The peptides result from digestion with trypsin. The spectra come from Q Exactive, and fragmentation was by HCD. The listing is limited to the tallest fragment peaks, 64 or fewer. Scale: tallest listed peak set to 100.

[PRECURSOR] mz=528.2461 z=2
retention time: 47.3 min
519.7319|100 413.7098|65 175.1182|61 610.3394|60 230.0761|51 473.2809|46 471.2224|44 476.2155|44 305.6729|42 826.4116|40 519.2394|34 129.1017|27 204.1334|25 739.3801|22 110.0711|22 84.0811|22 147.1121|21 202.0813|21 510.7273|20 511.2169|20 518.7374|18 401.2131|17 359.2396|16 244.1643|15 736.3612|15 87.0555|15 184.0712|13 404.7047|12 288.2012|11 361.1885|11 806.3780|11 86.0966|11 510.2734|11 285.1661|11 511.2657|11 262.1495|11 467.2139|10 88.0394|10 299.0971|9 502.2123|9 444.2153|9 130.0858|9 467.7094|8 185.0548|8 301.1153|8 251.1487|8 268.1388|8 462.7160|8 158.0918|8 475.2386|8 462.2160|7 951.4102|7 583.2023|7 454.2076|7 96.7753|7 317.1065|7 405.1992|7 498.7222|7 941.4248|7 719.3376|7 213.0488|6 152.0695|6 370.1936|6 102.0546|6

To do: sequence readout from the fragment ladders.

Taking the precursor at m/z 528.2461 with its charge of 2+, we get a neutral mass of 1054.478 Da.

The y ladder begins at 19.018 (water plus a proton) and is read from the C-terminus:
y1 175.1182: +156.1004 = R
y2 288.2012: +113.0830 = L/I
y3 359.2396: +71.0384 = A
y4 473.2809: +114.0413 = N
y5 610.3394: +137.0585 = H
y6 739.3801: +129.0407 = E
y7 826.4116: +87.0315 = S
Going from the last y ion to the whole peptide (MH+): 229.07 = tentatively D + N, order unknown

From the N-terminus, the b series, with one proton (1.007) as its origin:
b2 230.0761: +229.0688 = tentatively D + N, order unknown
b3 317.1065: +87.0304 = S
b5 583.2023: +266.0958 = tentatively E + H, order unknown

Reading, N- to C-terminus: [229.0688 Da]SEHNALR (unresolved stretches are given as masses). Each L may be isoleucine.

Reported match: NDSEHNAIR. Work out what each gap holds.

- ND: calculated 229.070, observed 229.0688
Whole peptide: calculated 1054.479 Da, measured 1054.478.

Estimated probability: 0.99
Peak annotations: imm(L/I) (86.0966); a1 (87.0555); imm(D) (88.0394); imm(E) (102.0546); imm(H) (110.0711); y1-NH3 (158.0918); y1 (175.1182); a2 (202.0813); b2-NH3 (213.0488); b2 (230.0761); y2 (288.2012); b3-H2O (299.0971); y5^2+ (305.6729); b3 (317.1065); y3 (359.2396); y6-H2O^2+ (361.1885); y6^2+ (370.1936); y7-H2O^2+ (404.7047); y7-NH3^2+ (405.1992); y7^2+ (413.7098); y8-H2O^2+ (462.2160); y8-H2O^2+ iso1 (462.7160); y8^2+ (471.2224); y4 (473.2809); precursor-H2O^2+ (519.2394); precursor-NH3^2+ (519.7319); b5 (583.2023); y5 (610.3394); y6 (739.3801); y7 (826.4116)